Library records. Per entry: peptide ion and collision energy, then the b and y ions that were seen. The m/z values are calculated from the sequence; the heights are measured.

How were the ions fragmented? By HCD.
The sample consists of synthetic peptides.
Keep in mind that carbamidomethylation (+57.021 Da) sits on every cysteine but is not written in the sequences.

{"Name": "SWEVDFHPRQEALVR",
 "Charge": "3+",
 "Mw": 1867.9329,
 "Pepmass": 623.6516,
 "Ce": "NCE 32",
 "msms": [[175.119, 8, "y1"], [274.119, 25, "b2"], [274.187, 1, "y2"], [294.179, 3, "y5(2+)"], [403.161, 6, "b3"], [458.309, 3, "y4"], [484.785, 16, "y8(2+)"], [553.315, 9, "y9(2+)"], [626.849, 43, "y10(2+)"], [684.363, 28, "y11(2+)"], [715.410, 1, "y6"], [733.897, 49, "y12(2+)"], [798.418, 100, "y13(2+)"], [891.458, 2, "y14(2+)"]]}

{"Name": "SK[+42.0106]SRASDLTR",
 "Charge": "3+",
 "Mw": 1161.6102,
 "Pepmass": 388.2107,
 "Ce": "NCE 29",
 "msms": [[175.119, 7, "y1"], [251.143, 2, "b4(2+)"], [258.145, 4, "b2"], [276.167, 4, "y2"], [389.251, 13, "y3"], [409.728, 3, "y7(2+)"], [444.233, 5, "b8(2+)"], [453.244, 100, "y8(2+)"], [501.278, 1, "b4"], [504.278, 4, "y4"], [538.296, 25, "y9(2+)"], [591.310, 4, "y5"], [662.347, 5, "y6"], [774.374, 2, "b7"]]}

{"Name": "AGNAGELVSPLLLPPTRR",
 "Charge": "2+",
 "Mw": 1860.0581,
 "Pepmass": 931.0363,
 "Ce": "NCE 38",
 "msms": [[129.066, 14, "b2"], [175.119, 100, "y1"], [243.109, 67, "b3"], [314.146, 29, "b4"], [500.210, 36, "b6"], [529.320, 11, "y4"], [531.843, 19, "y9(2+)"], [575.359, 21, "y10(2+)"], [613.294, 30, "b7"], [624.893, 6, "y11(2+)"], [626.373, 81, "y5"], [681.435, 29, "y12(2+)"], [712.362, 13, "b8"], [739.457, 16, "y6"], [774.467, 16, "y14(2+)"], [799.394, 10, "b9"], [809.986, 19, "y15(2+)"], [852.541, 6, "y7"], [867.007, 4, "y16(2+)"], [895.518, 6, "y17(2+)"], [1009.531, 4, "b11"], [1062.678, 41, "y9"], [1149.710, 40, "y10"], [1235.699, 4, "b13"], [1248.779, 20, "y11"], [1361.863, 10, "y12"]]}

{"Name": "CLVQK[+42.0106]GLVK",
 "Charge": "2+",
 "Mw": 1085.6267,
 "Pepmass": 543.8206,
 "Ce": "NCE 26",
 "msms": [[147.113, 16, "y1"], [246.181, 8, "y2"], [274.122, 52, "b2"], [357.729, 3, "y6(2+)"], [359.265, 2, "y3"], [373.190, 22, "b3"], [407.263, 9, "y7(2+)"], [416.287, 14, "y4"], [501.249, 4, "b4"], [586.392, 21, "y5"], [671.354, 2, "b5"], [714.451, 52, "y6"], [813.519, 100, "y7"], [841.460, 5, "b7"], [926.603, 6, "y8"], [940.528, 6, "b8"]]}

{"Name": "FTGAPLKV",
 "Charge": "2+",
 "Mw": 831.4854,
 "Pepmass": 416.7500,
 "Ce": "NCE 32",
 "msms": [[118.086, 14, "y1"], [228.663, 7, "y4(2+)"], [246.181, 93, "y2"], [249.123, 19, "b2"], [306.145, 6, "b3"], [358.211, 7, "b7(2+)"], [359.265, 11, "y3"], [377.182, 6, "b4"], [456.318, 100, "y4"], [527.355, 9, "y5"], [584.377, 45, "y6"], [685.424, 44, "y7"]]}

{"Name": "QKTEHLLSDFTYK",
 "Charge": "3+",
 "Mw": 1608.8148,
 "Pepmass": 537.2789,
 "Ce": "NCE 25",
 "msms": [[147.113, 26, "y1"], [310.176, 16, "y2"], [312.659, 5, "b5(2+)"], [369.201, 11, "b6(2+)"], [425.743, 11, "b7(2+)"], [437.221, 11, "y7(2+)"], [493.763, 11, "y8(2+)"], [558.292, 21, "y4"], [562.293, 16, "y9(2+)"], [624.310, 16, "b5"], [673.319, 11, "y5"], [677.338, 58, "y11(2+)"], [741.385, 11, "y12(2+)"], [760.351, 100, "y6"], [873.435, 89, "y7"], [986.519, 16, "y8"]]}

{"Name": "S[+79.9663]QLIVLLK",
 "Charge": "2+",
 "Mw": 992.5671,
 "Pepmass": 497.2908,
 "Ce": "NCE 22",
 "msms": [[147.113, 21, "y1"], [260.197, 10, "y2"], [296.064, 16, "b2"], [349.762, 2, "y6(2+)"], [373.281, 16, "y3"], [409.148, 18, "b3"], [413.792, 3, "y7(2+)"], [472.349, 35, "y4"], [522.232, 8, "b4"], [585.433, 80, "y5"], [621.301, 3, "b5"], [698.517, 100, "y6"], [826.576, 6, "y7"]]}

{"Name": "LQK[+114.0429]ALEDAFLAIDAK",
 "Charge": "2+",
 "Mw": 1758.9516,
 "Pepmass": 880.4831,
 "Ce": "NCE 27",
 "msms": [[147.113, 8, "y1"], [218.150, 26, "y2"], [242.150, 44, "b2"], [333.177, 55, "y3"], [446.261, 31, "y4"], [484.288, 82, "b3"], [517.298, 46, "y5"], [555.325, 38, "b4"], [630.382, 22, "y6"], [668.409, 36, "b5"], [759.912, 100, "y13(2+)"], [777.451, 27, "y7"], [797.452, 14, "b6"], [823.941, 36, "y14(2+)"], [848.488, 29, "y8"], [963.515, 43, "y9"], [983.516, 15, "b8"], [1092.557, 67, "y10"], [1130.584, 15, "b9"], [1205.641, 75, "y11"], [1243.668, 28, "b10"], [1276.678, 87, "y12"], [1314.705, 21, "b11"], [1518.816, 33, "y13"]]}

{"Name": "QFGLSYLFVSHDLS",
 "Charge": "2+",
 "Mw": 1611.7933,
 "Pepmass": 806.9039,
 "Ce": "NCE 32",
 "msms": [[110.071, 29, "imm H"], [276.134, 53, "b2"], [333.156, 56, "b3"], [334.161, 6, "y3"], [446.240, 9, "b4"], [471.220, 79, "y4"], [533.272, 5, "b5"], [558.252, 100, "y5"], [657.320, 46, "y6"], [804.389, 58, "y7"], [917.473, 43, "y8"], [1080.536, 40, "y9"], [1167.568, 58, "y10"], [1280.652, 8, "y11"], [1337.674, 31, "y12"]]}

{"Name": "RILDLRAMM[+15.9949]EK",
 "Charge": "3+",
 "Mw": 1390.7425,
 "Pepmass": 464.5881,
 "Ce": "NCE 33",
 "msms": [[147.113, 19, "y1"], [270.192, 4, "b2"], [276.155, 2, "y2"], [383.277, 4, "b3"], [384.248, 3, "b6(2+)"], [419.767, 5, "b7(2+)"], [423.191, 1, "y3"], [447.730, 51, "y7(2+)"], [485.287, 11, "b8(2+)"], [498.303, 100, "b4"], [558.804, 5, "b9(2+)"], [611.388, 2, "b5"], [623.326, 4, "b10(2+)"], [625.268, 3, "y5"]]}

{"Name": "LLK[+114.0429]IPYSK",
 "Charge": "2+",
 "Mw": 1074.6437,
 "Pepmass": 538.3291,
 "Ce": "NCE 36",
 "msms": [[147.113, 10, "y1"], [227.175, 6, "b2"], [234.145, 26, "y2"], [397.208, 8, "y3"], [425.245, 2, "y6(2+)"], [469.313, 22, "b3"], [481.787, 6, "y7(2+)"], [494.261, 100, "y4"], [582.397, 5, "b4"], [607.345, 25, "y5"], [849.483, 18, "y6"], [962.567, 7, "y7"]]}

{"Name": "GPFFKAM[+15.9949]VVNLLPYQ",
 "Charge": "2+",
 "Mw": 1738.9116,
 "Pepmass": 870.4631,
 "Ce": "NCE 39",
 "msms": [[147.076, 72, "y1"], [155.081, 23, "b2"], [302.150, 31, "b3"], [310.140, 100, "y2"], [398.197, 3, "b7(2+)"], [407.193, 80, "y3"], [447.731, 3, "b8(2+)"], [449.218, 12, "b4"], [497.265, 2, "b9(2+)"], [520.277, 10, "y4"], [554.286, 2, "b10(2+)"], [577.313, 11, "b5"], [610.828, 3, "b11(2+)"], [648.350, 14, "b6"], [747.404, 1, "y6"], [795.386, 10, "b7"], [894.454, 11, "b8"], [993.523, 5, "b9"], [1107.566, 6, "b10"], [1220.650, 2, "b11"]]}

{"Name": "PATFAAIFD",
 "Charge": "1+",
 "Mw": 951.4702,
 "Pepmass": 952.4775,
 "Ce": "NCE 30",
 "msms": [[169.097, 16, "b2"], [270.145, 38, "b3"], [281.113, 4, "y2"], [394.197, 4, "y3"], [417.213, 26, "b4"], [488.250, 45, "b5"], [559.287, 100, "b6"], [672.372, 22, "b7"], [819.440, 2, "b8"]]}

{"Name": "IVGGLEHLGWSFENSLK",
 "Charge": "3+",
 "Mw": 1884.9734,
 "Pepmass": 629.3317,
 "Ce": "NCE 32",
 "msms": [[147.113, 9, "y1"], [213.160, 26, "b2"], [260.197, 5, "y2"], [270.181, 2, "b3"], [347.229, 4, "y3"], [461.272, 8, "y4"], [590.314, 6, "y5"], [659.333, 16, "y11(2+)"], [706.388, 6, "b7"], [723.854, 7, "y12(2+)"], [737.383, 7, "y6"], [780.396, 1, "y13(2+)"], [808.907, 5, "y14(2+)"], [824.415, 17, "y7"], [837.418, 100, "y15(2+)"], [886.952, 29, "y16(2+)"], [1010.494, 9, "y8"], [1067.516, 45, "y9"], [1180.600, 18, "y10"], [1317.659, 6, "y11"]]}